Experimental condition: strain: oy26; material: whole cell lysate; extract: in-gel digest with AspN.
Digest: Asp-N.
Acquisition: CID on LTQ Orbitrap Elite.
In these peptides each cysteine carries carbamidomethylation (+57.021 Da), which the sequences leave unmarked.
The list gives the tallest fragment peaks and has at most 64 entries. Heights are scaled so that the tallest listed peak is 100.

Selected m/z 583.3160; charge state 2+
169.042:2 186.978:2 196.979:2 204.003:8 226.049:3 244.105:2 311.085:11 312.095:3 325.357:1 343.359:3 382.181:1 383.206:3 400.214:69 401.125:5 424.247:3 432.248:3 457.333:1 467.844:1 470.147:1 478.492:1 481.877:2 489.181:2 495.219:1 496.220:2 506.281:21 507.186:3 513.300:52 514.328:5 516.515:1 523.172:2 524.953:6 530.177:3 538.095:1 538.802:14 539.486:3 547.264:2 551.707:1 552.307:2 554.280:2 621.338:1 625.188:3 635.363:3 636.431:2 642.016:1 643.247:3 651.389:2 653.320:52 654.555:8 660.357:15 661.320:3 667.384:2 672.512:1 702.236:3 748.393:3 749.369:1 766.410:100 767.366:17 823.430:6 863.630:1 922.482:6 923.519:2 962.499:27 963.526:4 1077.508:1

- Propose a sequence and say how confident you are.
  1) DKVYFLPVNA	0.99

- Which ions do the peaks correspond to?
  y_4-NH3 383.206
y_4 400.214
internal LPVN 424.247
b_7 2+ 432.248
b_4 506.281
y_5 513.300
b_9 2+ 538.802
b_5 653.320
y_6 660.357
b_6-H2O 748.393
b_6-NH3 749.369
b_6 766.410
y_7 823.430
y_8 922.482
b_8 962.499

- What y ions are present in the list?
  y4, y5, y6, y7 and y8.

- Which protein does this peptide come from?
  Multifunctional protein ura1 (ura1, Q09794), residues 529 to 538.

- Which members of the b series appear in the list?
  b4, b5, b6, b7, b8 and b9.